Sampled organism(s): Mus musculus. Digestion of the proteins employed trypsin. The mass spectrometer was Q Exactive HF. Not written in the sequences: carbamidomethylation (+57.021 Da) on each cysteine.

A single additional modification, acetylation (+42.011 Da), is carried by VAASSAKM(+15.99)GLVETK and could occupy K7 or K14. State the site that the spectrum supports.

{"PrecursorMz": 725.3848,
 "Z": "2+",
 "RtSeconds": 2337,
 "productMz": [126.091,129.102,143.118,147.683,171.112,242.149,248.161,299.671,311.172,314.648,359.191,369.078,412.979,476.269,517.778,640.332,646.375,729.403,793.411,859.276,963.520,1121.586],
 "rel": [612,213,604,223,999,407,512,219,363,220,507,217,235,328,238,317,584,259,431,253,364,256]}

The peptide is VAASSAK(+42.01)M(+15.99)GLVETK; the site is K7. The ions y2+ at 248.161, y6+ at 646.375 and y7+ at 793.411 fit K7 and not K14.

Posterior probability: 0.99
Peak identities:
  126.09 imm. K(ac)-NH3
  129.10 y1-H2O+
  143.12 a2+
  171.11 b2+
  242.15 b3+
  248.16 y2+
  311.17 b4-H2O+
  359.19 y3-H2O+
  476.27 y4+
  517.78 y9++
  640.33 y12++
  646.38 y6+
  793.41 y7+
  963.52 y8+
  1121.59 y10+